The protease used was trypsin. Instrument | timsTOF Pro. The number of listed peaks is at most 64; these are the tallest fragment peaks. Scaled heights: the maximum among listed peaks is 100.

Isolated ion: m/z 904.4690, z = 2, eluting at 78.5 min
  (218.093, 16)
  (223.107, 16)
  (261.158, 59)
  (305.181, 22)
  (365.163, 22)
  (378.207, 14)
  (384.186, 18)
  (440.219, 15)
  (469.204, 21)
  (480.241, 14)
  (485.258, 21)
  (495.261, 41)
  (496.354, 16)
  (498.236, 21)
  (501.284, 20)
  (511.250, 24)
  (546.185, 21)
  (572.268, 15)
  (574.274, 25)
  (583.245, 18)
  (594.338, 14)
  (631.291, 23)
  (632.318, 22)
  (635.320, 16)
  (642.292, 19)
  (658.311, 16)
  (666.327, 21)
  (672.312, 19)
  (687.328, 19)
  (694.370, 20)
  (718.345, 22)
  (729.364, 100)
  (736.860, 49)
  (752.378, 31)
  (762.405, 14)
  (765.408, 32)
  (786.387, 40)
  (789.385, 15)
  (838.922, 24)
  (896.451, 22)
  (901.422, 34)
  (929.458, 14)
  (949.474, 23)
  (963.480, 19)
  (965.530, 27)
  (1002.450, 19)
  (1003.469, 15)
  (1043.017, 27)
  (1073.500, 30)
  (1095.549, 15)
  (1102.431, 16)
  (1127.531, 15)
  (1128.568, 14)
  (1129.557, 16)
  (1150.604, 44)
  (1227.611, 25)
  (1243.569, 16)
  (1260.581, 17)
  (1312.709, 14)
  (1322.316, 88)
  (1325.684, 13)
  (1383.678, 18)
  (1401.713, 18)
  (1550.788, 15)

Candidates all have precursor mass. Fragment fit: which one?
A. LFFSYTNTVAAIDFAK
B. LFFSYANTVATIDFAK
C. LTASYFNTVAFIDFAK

Candidate B: LFFSYANTVATIDFAK. Matched b and y ions by option: 5 for A, 9 for B and 1 for C.

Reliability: 99%
Peaks accounted for: 261.158 b2, 469.204 int FSYA, 480.241 y4, 495.261 b4, 658.311 b5, 694.370 y6, 729.364 b6, 765.408 y7, 838.922 y15-H2O++, 965.530 y9, 1150.604 y11, 1383.678 y13-NH3